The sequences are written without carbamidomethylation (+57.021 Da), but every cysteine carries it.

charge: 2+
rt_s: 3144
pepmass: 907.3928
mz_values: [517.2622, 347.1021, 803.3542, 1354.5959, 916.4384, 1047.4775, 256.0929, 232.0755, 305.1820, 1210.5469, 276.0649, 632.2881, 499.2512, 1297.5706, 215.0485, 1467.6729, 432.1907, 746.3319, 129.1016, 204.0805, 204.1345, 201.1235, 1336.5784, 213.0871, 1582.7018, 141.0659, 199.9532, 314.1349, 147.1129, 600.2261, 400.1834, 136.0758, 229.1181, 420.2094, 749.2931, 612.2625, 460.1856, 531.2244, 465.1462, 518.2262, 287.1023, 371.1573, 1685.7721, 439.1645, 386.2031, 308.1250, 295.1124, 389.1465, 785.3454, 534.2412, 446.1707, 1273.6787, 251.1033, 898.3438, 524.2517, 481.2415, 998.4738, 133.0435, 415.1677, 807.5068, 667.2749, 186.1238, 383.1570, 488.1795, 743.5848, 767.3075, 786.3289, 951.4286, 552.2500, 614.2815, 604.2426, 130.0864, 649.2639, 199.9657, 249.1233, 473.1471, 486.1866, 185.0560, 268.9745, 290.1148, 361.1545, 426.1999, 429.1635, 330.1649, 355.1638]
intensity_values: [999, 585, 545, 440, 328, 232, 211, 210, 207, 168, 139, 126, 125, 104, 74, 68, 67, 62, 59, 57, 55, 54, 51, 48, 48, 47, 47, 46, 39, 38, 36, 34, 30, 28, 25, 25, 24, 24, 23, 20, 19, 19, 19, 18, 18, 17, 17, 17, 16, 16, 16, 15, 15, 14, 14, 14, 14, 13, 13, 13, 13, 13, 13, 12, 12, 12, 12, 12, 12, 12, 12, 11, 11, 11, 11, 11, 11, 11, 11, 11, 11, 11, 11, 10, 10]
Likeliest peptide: ACDIGSYMLGNDPDTGK (confident)
Modifications: only the fixed ones
Calculated monoisotopic mass: 1812.7659 Da
Mass error: +2.9 ppm
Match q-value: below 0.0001
Protein match: Tryptophanase (tnaA, A0AAE6M6Z0)
Position in protein: 380-396
Order not fixed by the main ion series: A1-C2
Peak labels:
ion	m/z
y1-H2O	129.1016
y1-NH3	130.0864
imm. C(cam)	133.0435
imm. Y	136.0758
y1	147.1129
y2-H2O	186.1238
int(DI-CO)	201.1235
a2	204.0805
y2	204.1345
int(DP)	213.0871
int(DI)	229.1181
b2	232.0755
int(SY)	251.1033
int(CD)	276.0649
int(GSY-H2O)	290.1148
int(YM)	295.1124
y3	305.1820
int(GSY)	308.1250
int(PDT)	314.1349
b3	347.1021
int(PDTG)	371.1573
int(CDI)	389.1465
int(LGND)	400.1834
y4	420.2094
int(DPDT)	429.1635
a4	432.1907
int(GSYM)	439.1645
int(CDIG)	446.1707
b4	460.1856
y5-H2O	499.2512
y5	517.2622
b6	604.2426
y6-H2O	614.2815
y6	632.2881
y7	746.3319
b7-H2O	749.2931
b7	767.3075
y8-H2O	785.3454
y8-NH3	786.3289
y8	803.3542
b8	898.3438
y9	916.4384
y10	1047.4775
y11	1210.5469
y12	1297.5706
y13-H2O	1336.5784
y13	1354.5959
y14	1467.6729
y15	1582.7018

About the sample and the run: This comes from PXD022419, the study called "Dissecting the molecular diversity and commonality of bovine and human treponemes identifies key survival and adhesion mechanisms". Conditions of this sample: organism: Treponema phagedenis; material: cell pellet. The protein sample was treated with trypsin for digestion. Instrument used: Q Exactive.